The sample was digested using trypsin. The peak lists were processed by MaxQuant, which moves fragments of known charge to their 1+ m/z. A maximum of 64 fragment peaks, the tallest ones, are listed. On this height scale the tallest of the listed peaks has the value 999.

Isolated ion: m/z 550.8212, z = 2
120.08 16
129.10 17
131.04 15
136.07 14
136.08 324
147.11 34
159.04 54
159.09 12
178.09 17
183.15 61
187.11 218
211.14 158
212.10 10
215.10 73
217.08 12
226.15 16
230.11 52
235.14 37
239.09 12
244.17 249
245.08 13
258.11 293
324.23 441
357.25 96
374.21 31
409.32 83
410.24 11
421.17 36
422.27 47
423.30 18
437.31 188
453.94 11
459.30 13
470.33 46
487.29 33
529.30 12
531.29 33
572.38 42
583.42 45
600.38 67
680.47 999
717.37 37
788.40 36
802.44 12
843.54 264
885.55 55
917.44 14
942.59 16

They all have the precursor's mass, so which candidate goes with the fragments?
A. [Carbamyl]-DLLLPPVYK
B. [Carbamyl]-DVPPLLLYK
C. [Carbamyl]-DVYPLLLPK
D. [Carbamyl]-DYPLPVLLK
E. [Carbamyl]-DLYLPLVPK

C. In terms of matched b and y ions, the counts are 3 for A, 6 for B, 12 for C, 3 for D and 4 for E.

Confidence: fairly high, 85%
Ion assignments: 147.11 (y1+), 244.17 (y2+), 357.25 (y3+), 470.33 (y4+), 583.42 (y5+), 680.47 (y6+), 843.54 (y7+), 422.27 (y7++), 942.59 (y8+), 159.04 (b1+), 258.11 (b2+), 421.17 (b3+), 129.10 (y1-H2O+), 226.15 (y2-H2O+), 131.04 (a1+), 230.11 (a2+), 183.15 (int PL-CO), 211.14 (int PL), 324.23 (int PLL), 374.21 (int YPL), 437.31 (int PLLL), 487.29 (int YPLL), 136.08 (imm(Y))